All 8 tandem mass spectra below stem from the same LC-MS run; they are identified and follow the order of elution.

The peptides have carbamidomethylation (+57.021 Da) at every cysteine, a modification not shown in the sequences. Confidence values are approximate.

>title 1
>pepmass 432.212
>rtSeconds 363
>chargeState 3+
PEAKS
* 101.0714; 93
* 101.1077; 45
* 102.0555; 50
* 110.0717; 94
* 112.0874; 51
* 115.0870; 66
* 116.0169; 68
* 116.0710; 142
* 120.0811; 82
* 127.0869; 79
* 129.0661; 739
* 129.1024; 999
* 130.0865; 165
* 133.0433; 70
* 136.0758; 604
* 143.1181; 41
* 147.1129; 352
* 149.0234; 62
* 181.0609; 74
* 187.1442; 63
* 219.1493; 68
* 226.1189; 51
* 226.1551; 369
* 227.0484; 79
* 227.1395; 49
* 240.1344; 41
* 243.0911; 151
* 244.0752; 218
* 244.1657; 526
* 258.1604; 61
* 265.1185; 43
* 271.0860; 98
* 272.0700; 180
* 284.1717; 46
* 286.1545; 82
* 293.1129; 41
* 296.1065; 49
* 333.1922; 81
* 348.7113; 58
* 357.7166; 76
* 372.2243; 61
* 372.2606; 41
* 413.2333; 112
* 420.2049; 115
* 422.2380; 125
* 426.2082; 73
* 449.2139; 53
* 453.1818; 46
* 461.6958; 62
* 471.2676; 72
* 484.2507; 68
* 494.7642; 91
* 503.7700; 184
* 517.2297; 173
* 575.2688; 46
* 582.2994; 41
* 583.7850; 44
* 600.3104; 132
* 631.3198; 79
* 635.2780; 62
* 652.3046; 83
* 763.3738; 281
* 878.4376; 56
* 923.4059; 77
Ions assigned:
mz,ion
147.1129,y1
244.1657,y2
372.2606,y3
357.7166,y6++
422.2380,y7++
503.7700,y8++
583.7850,y9++
129.1024,y1-H2O
130.0865,y1-NH3
226.1551,y2-H2O
227.1395,y2-NH3
348.7113,y6-H2O++
413.2333,y7-H2O++
494.7642,y8-H2O++
575.2688,y9-NH3++
271.0860,b2-H2O
272.0700,b2-NH3
453.1818,b7-H2O++
517.2297,b8-H2O++
101.0714,a1
426.2082,precursor-H2O+++
449.2139,internal-YER
471.2676,internal-RGEK
101.1077,immonium K
102.0555,immonium E
112.0874,immonium R-NH3
133.0433,immonium C(cam)
136.0758,immonium Y
Best hit: QCYERGEKPK
Probability: 99%
Cleavages seen: 7 of 9
Protein match: Cytoplasmic dynein 1 heavy chain 1 (Dync1h1, Q9JHU4)

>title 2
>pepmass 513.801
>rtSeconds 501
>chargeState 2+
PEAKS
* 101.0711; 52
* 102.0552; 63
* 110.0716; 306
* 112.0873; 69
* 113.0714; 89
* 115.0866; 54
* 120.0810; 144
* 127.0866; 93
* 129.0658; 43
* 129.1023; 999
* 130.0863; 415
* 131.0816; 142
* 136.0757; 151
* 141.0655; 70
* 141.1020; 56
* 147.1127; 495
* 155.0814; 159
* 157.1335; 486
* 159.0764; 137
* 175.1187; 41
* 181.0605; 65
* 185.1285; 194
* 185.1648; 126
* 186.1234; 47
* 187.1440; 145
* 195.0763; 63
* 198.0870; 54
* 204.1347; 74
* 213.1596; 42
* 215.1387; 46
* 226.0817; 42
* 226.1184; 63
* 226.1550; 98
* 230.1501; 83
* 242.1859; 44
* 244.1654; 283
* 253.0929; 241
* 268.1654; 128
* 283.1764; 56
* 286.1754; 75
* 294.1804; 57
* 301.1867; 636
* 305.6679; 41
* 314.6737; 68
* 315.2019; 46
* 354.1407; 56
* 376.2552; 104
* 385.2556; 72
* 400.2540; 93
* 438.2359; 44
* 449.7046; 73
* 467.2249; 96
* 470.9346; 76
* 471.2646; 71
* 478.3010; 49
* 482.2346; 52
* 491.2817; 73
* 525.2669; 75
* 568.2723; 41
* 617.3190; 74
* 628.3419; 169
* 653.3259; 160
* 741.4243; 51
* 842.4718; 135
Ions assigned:
mz,ion
147.1127,y1
376.2552,y3
491.2817,y4
628.3419,y5
314.6737,y5++
741.4243,y6
842.4718,y7
185.1285,b2
286.1754,b3
129.1023,y1-H2O
130.0863,y1-NH3
305.6679,y5-H2O++
268.1654,b3-H2O
157.1335,a2
354.1407,internal-HDT
467.2249,internal-TIHD
482.2346,internal-HDTK
110.0716,immonium H
Best hit: ALTIHDTKK
Probability: 99%
Cleavages seen: 6 of 8
Protein match: Ubiquitin-like modifier-activating enzyme 6 (Uba6, Q8C7R4)

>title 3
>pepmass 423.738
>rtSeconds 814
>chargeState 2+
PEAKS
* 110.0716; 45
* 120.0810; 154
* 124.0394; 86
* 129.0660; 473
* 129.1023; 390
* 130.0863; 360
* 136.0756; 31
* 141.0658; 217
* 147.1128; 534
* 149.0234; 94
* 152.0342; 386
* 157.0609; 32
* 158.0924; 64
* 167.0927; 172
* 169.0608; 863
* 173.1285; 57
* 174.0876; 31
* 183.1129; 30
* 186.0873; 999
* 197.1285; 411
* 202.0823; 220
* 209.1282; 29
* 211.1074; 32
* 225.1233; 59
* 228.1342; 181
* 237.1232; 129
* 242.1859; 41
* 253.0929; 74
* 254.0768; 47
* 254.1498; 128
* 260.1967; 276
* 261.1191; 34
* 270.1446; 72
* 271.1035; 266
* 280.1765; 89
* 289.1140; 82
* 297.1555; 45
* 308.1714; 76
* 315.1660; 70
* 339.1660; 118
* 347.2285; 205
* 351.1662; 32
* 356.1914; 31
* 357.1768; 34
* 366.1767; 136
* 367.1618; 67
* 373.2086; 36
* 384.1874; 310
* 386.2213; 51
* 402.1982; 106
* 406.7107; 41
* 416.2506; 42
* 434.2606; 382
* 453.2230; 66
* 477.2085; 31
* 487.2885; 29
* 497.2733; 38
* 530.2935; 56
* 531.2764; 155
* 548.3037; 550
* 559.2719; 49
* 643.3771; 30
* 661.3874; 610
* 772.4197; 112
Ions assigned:
mz,ion
147.1128,y1
260.1967,y2
347.2285,y3
434.2606,y4
548.3037,y5
661.3874,y6
186.0873,b2
129.1023,y1-H2O
130.0863,y1-NH3
242.1859,y2-H2O
416.2506,y4-H2O
530.2935,y5-H2O
531.2764,y5-NH3
643.3771,y6-H2O
772.4197,y7-NH3
386.2213,y7-H2O++
169.0608,b2-NH3
158.0924,a2
174.0876,internal-NS-CO
202.0823,internal-NS
228.1342,internal-IN
271.1035,internal-NSS-H2O
289.1140,internal-NSS
297.1555,internal-INS-H2O
315.1660,internal-INS
356.1914,internal-QIN
402.1982,internal-INSS
Best hit: GQINSSIK
Probability: 99%
Cleavages seen: 6 of 7
Protein match: Serpin B5 (Serpinb5, P70124)

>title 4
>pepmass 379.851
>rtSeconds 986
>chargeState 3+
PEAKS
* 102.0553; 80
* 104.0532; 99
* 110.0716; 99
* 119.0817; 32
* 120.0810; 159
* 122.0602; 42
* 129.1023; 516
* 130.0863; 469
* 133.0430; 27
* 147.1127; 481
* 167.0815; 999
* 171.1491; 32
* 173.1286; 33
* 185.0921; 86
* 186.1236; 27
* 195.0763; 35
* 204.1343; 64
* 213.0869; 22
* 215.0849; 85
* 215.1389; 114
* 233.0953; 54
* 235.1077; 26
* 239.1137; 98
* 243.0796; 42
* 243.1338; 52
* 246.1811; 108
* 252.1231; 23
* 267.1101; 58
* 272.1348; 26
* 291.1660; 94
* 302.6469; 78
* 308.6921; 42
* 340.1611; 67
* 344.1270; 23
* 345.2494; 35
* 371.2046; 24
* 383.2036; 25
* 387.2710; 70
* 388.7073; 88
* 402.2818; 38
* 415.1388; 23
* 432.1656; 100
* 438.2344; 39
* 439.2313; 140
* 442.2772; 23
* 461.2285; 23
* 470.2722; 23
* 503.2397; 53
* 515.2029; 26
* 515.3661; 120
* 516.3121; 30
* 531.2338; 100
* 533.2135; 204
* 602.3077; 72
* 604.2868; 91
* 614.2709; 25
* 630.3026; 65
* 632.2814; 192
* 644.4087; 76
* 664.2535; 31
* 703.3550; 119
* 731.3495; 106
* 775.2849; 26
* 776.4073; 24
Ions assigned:
mz,ion
147.1127,y1
246.1811,y2
345.2494,y3
173.1286,y3++
308.6921,y5++
776.4073,y6
388.7073,y6++
439.2313,y7++
129.1023,y1-H2O
130.0863,y1-NH3
243.0796,b2-H2O
344.1270,b3-H2O
775.2849,b6-H2O
102.0553,a1
233.0953,a2
371.2046,internal-RDV
432.1656,internal-CRD
470.2722,internal-RDVV
531.2338,internal-CRDV
533.2135,internal-TCRD
104.0532,immonium M
133.0430,immonium C(cam)
Best hit: EMTCRDVVK
Probability: 99%
Cleavages seen: 6 of 8
Protein match: Proteasome subunit alpha type-3 (Psma3, O70435)

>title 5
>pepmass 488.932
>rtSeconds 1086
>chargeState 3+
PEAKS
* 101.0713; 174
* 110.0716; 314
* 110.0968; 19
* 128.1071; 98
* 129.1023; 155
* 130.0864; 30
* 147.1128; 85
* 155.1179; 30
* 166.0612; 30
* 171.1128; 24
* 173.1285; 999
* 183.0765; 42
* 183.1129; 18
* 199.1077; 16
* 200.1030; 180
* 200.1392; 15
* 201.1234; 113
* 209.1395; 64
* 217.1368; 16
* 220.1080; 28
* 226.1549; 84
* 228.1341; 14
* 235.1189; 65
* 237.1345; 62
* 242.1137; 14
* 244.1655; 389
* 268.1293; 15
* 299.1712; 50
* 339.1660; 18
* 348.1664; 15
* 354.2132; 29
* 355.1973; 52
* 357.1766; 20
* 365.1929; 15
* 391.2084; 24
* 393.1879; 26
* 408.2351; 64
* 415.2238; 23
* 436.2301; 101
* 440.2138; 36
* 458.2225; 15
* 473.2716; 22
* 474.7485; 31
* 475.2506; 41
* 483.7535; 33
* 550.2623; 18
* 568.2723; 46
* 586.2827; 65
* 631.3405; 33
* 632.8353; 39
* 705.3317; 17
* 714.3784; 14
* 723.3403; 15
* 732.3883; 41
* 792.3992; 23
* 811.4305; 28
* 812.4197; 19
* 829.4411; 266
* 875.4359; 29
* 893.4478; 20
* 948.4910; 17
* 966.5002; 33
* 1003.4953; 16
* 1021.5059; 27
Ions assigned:
mz,ion
147.1128,y1
244.1655,y2
473.2716,y4
631.3405,y6
732.3883,y7
829.4411,y8
415.2238,y8++
966.5002,y9
483.7535,y9++
632.8353,y12++
201.1234,b2
129.1023,y1-H2O
130.0864,y1-NH3
226.1549,y2-H2O
354.2132,y3-H2O
355.1973,y3-NH3
228.1341,y4-H2O++
714.3784,y7-H2O
811.4305,y8-H2O
812.4197,y8-NH3
948.4910,y9-H2O
474.7485,y9-H2O++
183.1129,b2-H2O
173.1285,a2
171.1128,internal-VA
199.1077,internal-PT
200.1030,internal-AQ
209.1395,internal-VH-CO
235.1189,internal-HP
237.1345,internal-VH
299.1712,internal-VAQ
357.1766,internal-PTSA
365.1929,internal-QVH
436.2301,internal-AQVH
458.2225,internal-PTSAT
586.2827,internal-PTSATQ
101.0713,immonium Q
110.0716,immonium H
Best hit: TVAQVHPTSATQPK
Probability: 99%
Cleavages seen: 8 of 13
Protein match: A-kinase anchor protein 1, mitochondrial (Akap1, O08715)

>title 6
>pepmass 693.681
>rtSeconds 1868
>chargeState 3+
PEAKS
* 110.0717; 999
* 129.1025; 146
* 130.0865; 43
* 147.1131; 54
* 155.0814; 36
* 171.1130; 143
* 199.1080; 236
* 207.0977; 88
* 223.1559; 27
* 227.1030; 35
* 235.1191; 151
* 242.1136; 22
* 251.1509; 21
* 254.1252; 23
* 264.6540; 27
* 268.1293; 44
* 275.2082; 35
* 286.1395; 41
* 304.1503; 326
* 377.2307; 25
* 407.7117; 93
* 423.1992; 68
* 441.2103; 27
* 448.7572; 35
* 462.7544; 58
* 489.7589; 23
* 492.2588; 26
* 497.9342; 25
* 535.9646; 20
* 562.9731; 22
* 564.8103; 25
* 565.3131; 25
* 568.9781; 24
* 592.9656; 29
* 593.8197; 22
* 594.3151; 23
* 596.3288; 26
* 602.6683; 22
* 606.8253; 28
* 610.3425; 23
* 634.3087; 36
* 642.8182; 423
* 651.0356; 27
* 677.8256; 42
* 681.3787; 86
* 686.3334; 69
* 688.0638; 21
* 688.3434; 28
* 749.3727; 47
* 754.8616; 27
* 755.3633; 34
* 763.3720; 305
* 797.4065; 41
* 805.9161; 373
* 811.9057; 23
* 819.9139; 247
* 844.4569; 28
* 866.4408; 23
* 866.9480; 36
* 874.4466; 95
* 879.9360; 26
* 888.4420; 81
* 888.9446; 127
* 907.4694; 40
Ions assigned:
mz,ion
207.0977,y2
304.1503,y3
441.2103,y4
264.6540,b4++
462.7544,b8++
642.8182,b12++
686.3334,b13++
763.3720,b15++
819.9139,b16++
888.4420,b17++
286.1395,y3-H2O
423.1992,y4-H2O
254.1252,b2-NH3
610.3425,b5-NH3
681.3787,b6-NH3
907.4694,b8-NH3
489.7589,b9-NH3++
634.3087,b12-NH3++
677.8256,b13-NH3++
754.8616,b15-NH3++
879.9360,b17-NH3++
155.0814,internal-PG
171.1130,internal-VA
199.1080,internal-PT
223.1559,internal-LH-CO
227.1030,internal-PE
235.1191,internal-HP
242.1136,internal-SPG
251.1509,internal-LH
110.0717,immonium H
755.3633,b15-NH3++ iso1
888.9446,b17++ iso1
Best hit: NRTRVAPEASSDSPGLHPTS
Probability: 90%
Cleavages seen: 8 of 19
Protein match: Mitochondrial tRNA-specific 2-thiouridylase 1 (Trmu, Q9DAT5)

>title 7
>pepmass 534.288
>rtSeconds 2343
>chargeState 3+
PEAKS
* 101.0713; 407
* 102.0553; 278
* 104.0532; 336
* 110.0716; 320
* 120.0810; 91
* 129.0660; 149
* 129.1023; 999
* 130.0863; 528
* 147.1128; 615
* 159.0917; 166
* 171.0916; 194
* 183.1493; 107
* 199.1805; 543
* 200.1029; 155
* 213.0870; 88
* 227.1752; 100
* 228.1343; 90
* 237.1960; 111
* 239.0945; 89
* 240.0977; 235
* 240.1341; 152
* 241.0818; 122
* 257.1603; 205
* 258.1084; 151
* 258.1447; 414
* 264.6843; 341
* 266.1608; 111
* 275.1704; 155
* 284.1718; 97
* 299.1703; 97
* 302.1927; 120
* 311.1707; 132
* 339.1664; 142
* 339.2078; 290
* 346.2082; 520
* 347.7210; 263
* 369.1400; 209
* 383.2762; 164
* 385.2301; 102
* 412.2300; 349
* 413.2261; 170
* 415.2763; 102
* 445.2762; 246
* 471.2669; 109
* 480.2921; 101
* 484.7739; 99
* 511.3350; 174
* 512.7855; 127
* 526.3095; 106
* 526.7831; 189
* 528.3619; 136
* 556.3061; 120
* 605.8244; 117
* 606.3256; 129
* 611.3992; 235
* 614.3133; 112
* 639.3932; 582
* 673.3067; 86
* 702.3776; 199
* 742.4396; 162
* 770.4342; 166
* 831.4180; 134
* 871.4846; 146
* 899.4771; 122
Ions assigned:
mz,ion
147.1128,y1
275.1704,y2
346.2082,y3
445.2762,y4
702.3776,y6
831.4180,y7
227.1752,b2
383.2762,b3
511.3350,b4
639.3932,b5
770.4342,b6
899.4771,b7
129.1023,y1-H2O
130.0863,y1-NH3
257.1603,y2-H2O
258.1447,y2-NH3
556.3061,y5-NH3
199.1805,a2
611.3992,a5
742.4396,a6
871.4846,a7
299.1703,internal-QVA
413.2261,internal-RQQ
526.3095,internal-IRQQ
101.0713,immonium Q
102.0553,immonium E
104.0532,immonium M
Best hit: LIRQQMEEQVAQK
Probability: 99%
Cleavages seen: 10 of 12
Protein match: Switch-associated protein 70 (Swap70, Q6A028)

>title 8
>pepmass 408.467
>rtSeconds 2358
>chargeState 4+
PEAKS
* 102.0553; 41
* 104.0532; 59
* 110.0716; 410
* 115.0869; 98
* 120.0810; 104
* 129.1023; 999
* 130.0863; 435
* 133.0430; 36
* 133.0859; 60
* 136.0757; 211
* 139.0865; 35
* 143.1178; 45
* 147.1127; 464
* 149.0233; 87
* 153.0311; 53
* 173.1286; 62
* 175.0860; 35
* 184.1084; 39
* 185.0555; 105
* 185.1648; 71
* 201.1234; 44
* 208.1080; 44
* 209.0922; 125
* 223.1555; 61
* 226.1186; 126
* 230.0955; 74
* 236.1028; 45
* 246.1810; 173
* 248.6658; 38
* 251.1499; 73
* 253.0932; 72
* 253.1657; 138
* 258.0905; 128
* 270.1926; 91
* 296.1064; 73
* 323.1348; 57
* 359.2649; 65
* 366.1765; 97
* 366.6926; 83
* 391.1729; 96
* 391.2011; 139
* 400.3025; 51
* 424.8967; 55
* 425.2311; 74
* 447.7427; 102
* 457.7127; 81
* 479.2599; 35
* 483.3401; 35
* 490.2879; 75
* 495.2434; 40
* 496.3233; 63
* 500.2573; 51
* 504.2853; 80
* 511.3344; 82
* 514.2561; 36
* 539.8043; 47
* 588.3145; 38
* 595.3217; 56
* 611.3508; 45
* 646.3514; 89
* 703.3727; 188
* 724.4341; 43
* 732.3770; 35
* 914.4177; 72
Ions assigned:
mz,ion
147.1127,y1
595.3217,y4
732.3770,y5
366.6926,y5++
495.2434,y8++
270.1926,b2
511.3344,b4
129.1023,y1-H2O
130.0863,y1-NH3
253.1657,b2-NH3
483.3401,a4
102.0553,immonium E
104.0532,immonium M
110.0716,immonium H
136.0757,immonium Y
Best hit: LRLQMAADHYREK
Probability: 90%
Cleavages seen: 6 of 12
Protein match: Tax1-binding protein 1 homolog (Tax1bp1, Q3UKC1)
Further peaks fit a co-eluting peptide: DNKPCYKLDHIVK, charge 4, m/z 408.22; its peaks: y2 246.1810, y3 359.2649, y4 496.3233, y5 611.3508, y6 724.4341

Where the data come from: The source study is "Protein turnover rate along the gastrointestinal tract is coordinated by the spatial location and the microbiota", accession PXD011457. Sampled organism(s): Mus musculus. The study measures protein turnover and expression of intestinal epithelial cell proteins in mice by in vivo stable isotope labelling over time. Five intestinal segments are compared, and germ-free mice are compared with conventionally raised mice. Recorded for this sample: fraction: SAX fraction pH 11. Proteins were proteolysed with trypsin. Fragmentation | HCD.